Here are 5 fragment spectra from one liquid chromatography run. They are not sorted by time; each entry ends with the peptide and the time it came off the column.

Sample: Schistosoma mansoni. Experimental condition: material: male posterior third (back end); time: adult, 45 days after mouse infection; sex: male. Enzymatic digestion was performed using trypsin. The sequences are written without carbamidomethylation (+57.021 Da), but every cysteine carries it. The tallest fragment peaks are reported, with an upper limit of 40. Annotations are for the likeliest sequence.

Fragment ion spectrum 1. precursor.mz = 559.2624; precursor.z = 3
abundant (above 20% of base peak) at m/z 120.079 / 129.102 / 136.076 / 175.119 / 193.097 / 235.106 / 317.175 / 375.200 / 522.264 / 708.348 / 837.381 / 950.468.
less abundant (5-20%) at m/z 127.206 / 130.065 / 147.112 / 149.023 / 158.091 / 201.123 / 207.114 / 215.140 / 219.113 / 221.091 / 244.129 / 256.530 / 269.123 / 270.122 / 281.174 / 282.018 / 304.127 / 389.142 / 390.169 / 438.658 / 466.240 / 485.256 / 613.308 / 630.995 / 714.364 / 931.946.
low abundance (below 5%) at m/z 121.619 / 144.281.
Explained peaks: 120.08 F immonium; 136.08 Y immonium; 158.09 y1-NH3; 175.12 y1; 193.10 a2; 207.11 internal FS-CO; 219.11 internal FA; 221.09 b2; 235.11 internal FS; 244.13 internal SGV; 375.20 y3; 522.26 y4; 708.35 y5; 837.38 y6; 950.47 y7
Candidate: GYDFSGVIEWFAER
Est. probability: 0.99
Retention time: 199.6 min

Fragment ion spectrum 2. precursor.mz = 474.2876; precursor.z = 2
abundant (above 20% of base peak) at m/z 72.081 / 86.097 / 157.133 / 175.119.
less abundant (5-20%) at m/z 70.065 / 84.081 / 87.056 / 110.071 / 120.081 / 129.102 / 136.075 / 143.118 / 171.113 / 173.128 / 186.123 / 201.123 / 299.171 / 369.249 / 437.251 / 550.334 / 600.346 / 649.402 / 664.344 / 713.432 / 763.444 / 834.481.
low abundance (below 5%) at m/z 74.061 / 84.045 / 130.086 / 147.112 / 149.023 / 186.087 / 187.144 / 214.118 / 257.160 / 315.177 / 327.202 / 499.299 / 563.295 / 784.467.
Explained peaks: 72.08 V immonium; 86.10 L/I immonium; 87.06 N immonium; 136.08 Y immonium; 157.13 a2; 175.12 y1; 186.09 internal AN; 186.12 internal NV-CO; 214.12 internal NV; 257.16 y2-NH3; 299.17 b3; 327.20 internal NVL; 437.25 y3; 550.33 y4; 649.40 y5; 763.44 y6; 834.48 y7
Candidate: LANVLYVR
Est. probability: 0.99
Retention time: 65.7 min

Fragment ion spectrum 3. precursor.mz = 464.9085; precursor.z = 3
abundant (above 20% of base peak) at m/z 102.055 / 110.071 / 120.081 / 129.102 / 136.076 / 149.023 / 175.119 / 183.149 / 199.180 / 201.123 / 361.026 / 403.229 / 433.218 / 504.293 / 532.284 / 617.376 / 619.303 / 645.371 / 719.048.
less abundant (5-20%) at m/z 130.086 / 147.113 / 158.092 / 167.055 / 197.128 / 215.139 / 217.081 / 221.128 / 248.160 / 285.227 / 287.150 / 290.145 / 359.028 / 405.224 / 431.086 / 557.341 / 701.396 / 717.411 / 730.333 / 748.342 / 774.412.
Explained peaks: 102.06 E immonium; 120.08 F immonium; 158.09 y1-NH3; 175.12 y1; 217.08 internal ES; 287.15 b2-NH3; 290.15 y2; 403.23 y3; 405.22 a3; 433.22 b3; 504.29 a4; 532.28 b4; 617.38 a5; 619.30 y5; 645.37 b5; 730.33 y6-H2O; 748.34 y6; 774.41 b6
Candidate: FREVLESELDR
Est. probability: 0.99
Retention time: 71.8 min

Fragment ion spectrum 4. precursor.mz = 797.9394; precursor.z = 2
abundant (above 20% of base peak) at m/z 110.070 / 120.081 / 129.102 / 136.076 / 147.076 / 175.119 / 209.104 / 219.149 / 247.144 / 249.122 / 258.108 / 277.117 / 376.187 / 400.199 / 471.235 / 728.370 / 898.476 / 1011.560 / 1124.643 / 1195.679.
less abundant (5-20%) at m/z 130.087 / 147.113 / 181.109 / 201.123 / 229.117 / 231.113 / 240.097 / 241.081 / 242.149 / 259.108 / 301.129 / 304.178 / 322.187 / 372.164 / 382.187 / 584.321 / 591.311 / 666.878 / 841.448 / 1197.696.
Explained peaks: 110.07 H immonium; 136.08 Y immonium; 175.12 y1; 181.11 internal HA-CO; 201.12 internal SL; 209.10 internal HA; 301.13 internal YH; 322.19 internal HAI; 372.16 internal YHA; 382.19 b3-H2O; 400.20 b3; 471.24 b4; 584.32 b5; 591.31 y5; 666.88 y12^2; 728.37 y6; 841.45 y7; 898.48 y8; 1011.56 y9; 1124.64 y10; 1195.68 y11
Candidate: VYHAILGIHSLSER
Est. probability: 0.99
Retention time: 72.3 min

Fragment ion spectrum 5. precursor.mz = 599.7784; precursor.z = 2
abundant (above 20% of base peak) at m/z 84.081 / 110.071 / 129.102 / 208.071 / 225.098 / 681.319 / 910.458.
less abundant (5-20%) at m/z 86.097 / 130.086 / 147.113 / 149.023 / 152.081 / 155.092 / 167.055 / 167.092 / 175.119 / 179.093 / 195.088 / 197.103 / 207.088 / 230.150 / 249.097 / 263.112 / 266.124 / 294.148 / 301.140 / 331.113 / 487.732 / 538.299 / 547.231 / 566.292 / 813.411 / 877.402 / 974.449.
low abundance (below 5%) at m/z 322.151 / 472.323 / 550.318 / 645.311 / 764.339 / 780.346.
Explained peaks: 84.08 K-NH3 immonium; 110.07 H immonium; 129.10 y1-H2O; 130.09 y1-NH3; 147.11 y1; 197.10 a2; 207.09 b2-H2O; 225.10 b2; 230.15 y2-CH4SO; 294.15 y2; 322.15 b3; 487.73 y9^2; 566.29 internal PPASNV; 780.35 y7; 813.41 y8-CH4SO; 877.40 y8; 910.46 y9-CH4SO; 974.45 y9
Candidate: SHPPASNVDM[Oxidation]K
Est. probability: 0.99
Retention time: 12.3 min